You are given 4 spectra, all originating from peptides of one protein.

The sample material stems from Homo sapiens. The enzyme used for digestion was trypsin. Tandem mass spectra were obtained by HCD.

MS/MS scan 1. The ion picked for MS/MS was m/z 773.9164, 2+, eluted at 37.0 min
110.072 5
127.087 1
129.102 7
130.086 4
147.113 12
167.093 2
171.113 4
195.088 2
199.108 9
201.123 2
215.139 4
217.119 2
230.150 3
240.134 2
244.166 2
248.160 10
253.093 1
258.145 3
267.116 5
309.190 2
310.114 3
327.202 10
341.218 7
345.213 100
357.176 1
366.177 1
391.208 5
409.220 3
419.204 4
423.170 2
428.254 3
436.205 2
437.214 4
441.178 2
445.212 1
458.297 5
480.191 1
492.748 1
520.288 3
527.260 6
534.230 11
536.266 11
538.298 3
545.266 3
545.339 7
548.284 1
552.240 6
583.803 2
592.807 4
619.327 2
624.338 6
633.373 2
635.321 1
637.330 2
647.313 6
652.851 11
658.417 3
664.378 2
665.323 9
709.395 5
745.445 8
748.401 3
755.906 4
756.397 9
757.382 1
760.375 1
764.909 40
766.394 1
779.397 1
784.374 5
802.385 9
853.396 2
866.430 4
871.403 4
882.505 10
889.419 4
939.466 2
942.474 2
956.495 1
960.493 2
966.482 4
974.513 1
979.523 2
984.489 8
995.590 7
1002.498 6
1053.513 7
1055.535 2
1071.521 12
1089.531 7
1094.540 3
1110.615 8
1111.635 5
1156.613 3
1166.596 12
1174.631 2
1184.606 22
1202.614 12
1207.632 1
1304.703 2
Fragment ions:
- 110.07: H immonium
- 129.10: y1-18
- 130.09: y1-17
- 147.11: y1
- 167.09: int. GH-28
- 171.11: int. LG
- 195.09: int. GH
- 199.11: int. PT
- 201.12: int. SI
- 215.14: a2
- 230.15: y2-18
- 248.16: y2
- 253.09: int. HD
- 310.11: int. GHD
- 327.20: y3-18
- 345.21: y3
- 366.18: int. HDL
- 409.22: a4
- 419.20: b4-18
- 436.21: b8-18^2
- 437.21: b4
- 445.21: b8^2
- 458.30: y4
- 492.75: b9-18^2
- 534.23: b5-18
- 536.27: b10-18^2
- 545.27: b10^2
- 552.24: b5
- 592.81: b11-18^2
- 624.34: y11^2
- 637.33: a6
- 647.31: b6-18
- 652.85: y12^2
- 658.42: y6
- 665.32: b6
- 709.40: y13^2
- 745.45: y7
- 764.91: p-18^2
- 784.37: b7-18
- 802.39: b7
- 871.40: b8-18
- 882.51: y8
- 889.42: b8
- 984.49: b9-18
- 995.59: y9
- 1002.50: b9
- 1071.52: b10-18
- 1089.53: b10
- 1110.62: y10
- 1184.61: b11-18
- 1202.61: b11
- 1304.70: y12
Best candidate: ELGHDLHSISIPTK
Estimated probability: 99%

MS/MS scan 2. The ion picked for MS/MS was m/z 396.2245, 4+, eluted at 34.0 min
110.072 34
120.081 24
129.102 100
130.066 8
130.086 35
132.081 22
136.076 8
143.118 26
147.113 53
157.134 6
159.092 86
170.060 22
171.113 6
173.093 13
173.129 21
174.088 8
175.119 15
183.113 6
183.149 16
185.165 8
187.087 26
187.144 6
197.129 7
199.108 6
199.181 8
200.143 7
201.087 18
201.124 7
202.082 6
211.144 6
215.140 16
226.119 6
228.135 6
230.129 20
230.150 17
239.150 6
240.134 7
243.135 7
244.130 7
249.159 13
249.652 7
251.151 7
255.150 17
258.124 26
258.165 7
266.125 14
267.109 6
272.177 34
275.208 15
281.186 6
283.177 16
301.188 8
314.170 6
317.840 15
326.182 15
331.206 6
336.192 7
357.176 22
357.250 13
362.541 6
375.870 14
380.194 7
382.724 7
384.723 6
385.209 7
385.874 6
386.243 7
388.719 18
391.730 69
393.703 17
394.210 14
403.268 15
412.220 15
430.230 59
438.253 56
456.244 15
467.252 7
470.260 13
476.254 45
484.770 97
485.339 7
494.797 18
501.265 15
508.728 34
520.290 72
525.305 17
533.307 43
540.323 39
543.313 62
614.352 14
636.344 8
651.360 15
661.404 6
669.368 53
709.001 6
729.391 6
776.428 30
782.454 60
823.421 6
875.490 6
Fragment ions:
- 110.07: H immonium
- 129.10: y1-18
- 130.09: y1-17
- 147.11: y1
- 159.09: W immonium
- 173.09: int. AE-28
- 201.09: int. AE
- 215.14: int. EL-28
- 230.13: int. AW-28
- 230.15: b2
- 243.14: int. EL
- 258.12: int. AW
- 266.13: int. HQ
- 267.11: int. EH
- 275.21: y2
- 283.18: b3-18
- 301.19: b3
- 314.17: int. AEL
- 326.18: y5-18^2
- 380.19: int. LEH
- 382.72: y6-18^2
- 385.21: int. AELA
- 386.24: y3-17
- 391.73: y6^2
- 403.27: y3
- 412.22: b4-18
- 430.23: b4
- 476.25: y7-17^2
- 484.77: y7^2
- 520.29: y8^2
- 525.31: b5-18
- 540.32: y4
- 543.31: b5
- 614.35: b6
- 651.36: y5-18
- 669.37: y5
- 782.45: y6
Best candidate: TKAELAWLEHQKK
Estimated probability: 99%

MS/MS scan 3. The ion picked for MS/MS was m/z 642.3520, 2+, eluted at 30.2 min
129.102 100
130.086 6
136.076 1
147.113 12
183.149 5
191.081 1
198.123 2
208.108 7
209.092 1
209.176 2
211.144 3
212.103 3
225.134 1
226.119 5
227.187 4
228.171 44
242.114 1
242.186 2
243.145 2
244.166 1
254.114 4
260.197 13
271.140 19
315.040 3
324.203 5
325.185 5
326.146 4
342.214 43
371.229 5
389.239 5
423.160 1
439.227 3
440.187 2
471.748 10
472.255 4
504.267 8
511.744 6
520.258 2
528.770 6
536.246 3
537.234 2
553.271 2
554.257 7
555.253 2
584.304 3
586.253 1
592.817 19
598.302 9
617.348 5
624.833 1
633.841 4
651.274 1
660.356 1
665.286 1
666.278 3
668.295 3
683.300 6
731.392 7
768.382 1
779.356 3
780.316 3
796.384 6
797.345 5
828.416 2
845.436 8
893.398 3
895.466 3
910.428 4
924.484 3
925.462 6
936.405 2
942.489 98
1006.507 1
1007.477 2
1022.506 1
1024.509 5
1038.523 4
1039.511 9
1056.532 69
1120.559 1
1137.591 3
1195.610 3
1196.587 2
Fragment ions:
- 129.10: y1-18
- 130.09: y1-17
- 147.11: y1
- 211.14: b2-17
- 212.10: int. NP
- 228.17: b2
- 242.19: y2-18
- 243.15: int. KN
- 260.20: y2
- 324.20: b3-18
- 325.19: b3-17
- 326.15: int. NPN
- 342.21: b3
- 371.23: y3-18
- 389.24: y3
- 439.23: b8-18^2
- 440.19: int. NPNN
- 471.75: y8^2
- 504.27: y4
- 520.26: y9-17^2
- 528.77: y9^2
- 554.26: int. PNNLD
- 584.30: y10-17^2
- 592.82: y10^2
- 617.35: y5
- 633.84: p-17^2
- 683.30: int. PNNLDE
- 731.39: y6
- 828.42: y7-17
- 845.44: y7
- 895.47: b8
- 924.48: y8-18
- 925.46: y8-17
- 942.49: y8
- 1007.48: b9-17
- 1024.51: b9
- 1038.52: y9-18
- 1039.51: y9-17
- 1056.53: y9
- 1120.56: b10-17
- 1137.59: b10
Best candidate: VKNPNNLDEIK
Estimated probability: 99%

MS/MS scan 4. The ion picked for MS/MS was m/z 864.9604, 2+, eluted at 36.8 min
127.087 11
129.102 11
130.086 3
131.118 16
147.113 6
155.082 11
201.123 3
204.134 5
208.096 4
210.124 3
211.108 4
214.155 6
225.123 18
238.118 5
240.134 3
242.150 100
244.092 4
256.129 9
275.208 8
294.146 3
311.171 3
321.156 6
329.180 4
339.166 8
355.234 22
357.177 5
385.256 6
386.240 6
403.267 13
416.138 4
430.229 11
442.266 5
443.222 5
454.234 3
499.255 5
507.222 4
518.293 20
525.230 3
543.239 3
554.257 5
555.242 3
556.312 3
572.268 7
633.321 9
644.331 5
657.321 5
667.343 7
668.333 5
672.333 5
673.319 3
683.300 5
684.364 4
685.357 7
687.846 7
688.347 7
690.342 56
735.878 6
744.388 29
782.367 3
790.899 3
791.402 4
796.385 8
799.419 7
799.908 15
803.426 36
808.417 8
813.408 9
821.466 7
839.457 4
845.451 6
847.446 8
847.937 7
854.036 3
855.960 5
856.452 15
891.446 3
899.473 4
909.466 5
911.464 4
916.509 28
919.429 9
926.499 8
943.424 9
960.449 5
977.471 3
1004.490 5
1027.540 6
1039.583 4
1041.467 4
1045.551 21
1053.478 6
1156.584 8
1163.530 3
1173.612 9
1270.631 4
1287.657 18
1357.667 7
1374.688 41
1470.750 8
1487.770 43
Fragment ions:
- 129.10: y1-18
- 130.09: y1-17
- 147.11: y1
- 201.12: int. LS
- 214.16: a2
- 225.12: b2-17
- 242.15: b2
- 244.09: int. DQ
- 275.21: y2
- 311.17: int. QLS-18
- 329.18: int. QLS
- 355.23: b3
- 385.26: y3-18
- 386.24: y3-17
- 403.27: y3
- 416.14: int. GDDQ
- 442.27: b4
- 443.22: int. QLSN
- 518.29: y4
- 556.31: b5
- 633.32: y5
- 644.33: y11^2
- 667.34: b6-17
- 672.33: y6-18
- 673.32: y6-17
- 684.36: b6
- 687.85: y12^2
- 688.35: y12^2 M+1
- 690.34: y6
- 735.88: y13-17^2
- 744.39: y13^2
- 796.39: b7-17
- 799.42: y14-18^2
- 799.91: y14-17^2
- 803.43: y7
- 808.42: y14^2
- 813.41: b7
- 855.96: p-18^2
- 856.45: p-17^2
- 909.47: b8-17
- 916.51: y8
- 926.50: b8
- 1027.54: y9-18
- 1039.58: b9
- 1045.55: y9
- 1156.58: y10-17
- 1173.61: y10
- 1270.63: y11-17
- 1287.66: y11
- 1357.67: y12-17
- 1374.69: y12
- 1470.75: y13-17
- 1487.77: y13
Best candidate: IQLSNQELLGDDQKK
Estimated probability: 99%

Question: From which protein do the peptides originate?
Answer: Centrosome-associated protein 350 (CEP350, Q5VT06).